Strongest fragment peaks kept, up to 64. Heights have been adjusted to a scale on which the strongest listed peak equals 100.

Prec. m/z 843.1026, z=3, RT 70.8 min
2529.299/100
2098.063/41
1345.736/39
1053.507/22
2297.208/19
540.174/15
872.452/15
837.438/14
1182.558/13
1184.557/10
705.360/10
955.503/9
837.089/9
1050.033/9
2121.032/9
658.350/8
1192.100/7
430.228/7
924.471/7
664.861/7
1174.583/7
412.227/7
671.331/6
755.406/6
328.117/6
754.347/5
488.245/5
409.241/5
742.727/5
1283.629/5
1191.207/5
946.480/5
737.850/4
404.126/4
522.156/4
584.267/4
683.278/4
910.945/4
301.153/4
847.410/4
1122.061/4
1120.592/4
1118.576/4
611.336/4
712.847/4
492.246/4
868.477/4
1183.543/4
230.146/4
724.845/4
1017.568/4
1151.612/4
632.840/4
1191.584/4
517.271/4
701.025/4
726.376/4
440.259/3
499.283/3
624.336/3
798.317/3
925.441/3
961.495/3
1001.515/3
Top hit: TEAKPVEISYKVEESEVSDFLK
Reliability: 99%
Other candidates: -
Modifications: none; Formula: C113H179N25O40; Error: +4.7 ppm; Intensity explained: 41%; Residues whose order the peaks leave open: T1-E2, P5-E7, K11-V12, E16-D19, F20-K22
Ion assignments:
837.438,y7
924.471,y8
1053.507,y9
1182.558,y10
705.360,y12++
2098.063,y18
742.727,y19+++
2297.208,y20
430.228,b4
755.406,b7
868.477,b8
955.503,b9
1118.576,b10
1345.736,b12
2121.032,b19
412.227,b4-H2O
664.861,b12-NH3++
837.089,prec-H2O+++

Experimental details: Species of origin: Flavobacterium johnsoniae. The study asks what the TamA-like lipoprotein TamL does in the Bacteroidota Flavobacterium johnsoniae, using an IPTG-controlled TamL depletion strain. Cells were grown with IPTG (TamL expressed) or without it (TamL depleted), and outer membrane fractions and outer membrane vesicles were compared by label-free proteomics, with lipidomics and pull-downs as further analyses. The proteins were cleaved with trypsin. Analysis was carried out on timsTOF Pro.